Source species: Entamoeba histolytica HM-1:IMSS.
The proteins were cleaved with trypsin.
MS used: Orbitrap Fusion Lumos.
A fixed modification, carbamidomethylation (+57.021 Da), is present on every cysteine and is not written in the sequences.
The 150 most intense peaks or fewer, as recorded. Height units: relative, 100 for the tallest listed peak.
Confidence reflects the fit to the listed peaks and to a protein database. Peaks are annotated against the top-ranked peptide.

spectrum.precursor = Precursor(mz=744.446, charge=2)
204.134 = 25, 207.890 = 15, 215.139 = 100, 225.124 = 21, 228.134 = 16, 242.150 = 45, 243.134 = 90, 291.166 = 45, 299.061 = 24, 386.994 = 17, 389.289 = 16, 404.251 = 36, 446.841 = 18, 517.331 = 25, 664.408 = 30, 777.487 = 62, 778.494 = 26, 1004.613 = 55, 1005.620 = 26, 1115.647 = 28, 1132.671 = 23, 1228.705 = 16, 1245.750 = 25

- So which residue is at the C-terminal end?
  Lysine (K).

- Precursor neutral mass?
  The calculation (m/z − 1.00728) × 2 returns 1486.877 Da.

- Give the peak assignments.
    215.139 a2
  243.134 b2
  777.487 y7
  1004.613 y9
  291.166 y3
  242.150 internal-IQ
  404.251 y4
  664.408 y6
  1115.647 y10-NH3
  778.494 y7 M+1
  1005.620 y9 M+1
  1245.750 y11
  204.134 y2
  517.331 y5
  1132.671 y10
  225.124 b2-H2O
  228.134 internal-NI

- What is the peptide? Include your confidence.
  - EIIQNIIFIISGK - high, 99%

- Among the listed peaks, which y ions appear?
  y2, y3, y4, y5, y6, y7, y9, y10 and y11.

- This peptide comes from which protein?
  Coatomer subunit beta (EHI_088220, A0A8U0WPB4), residues 585 to 597.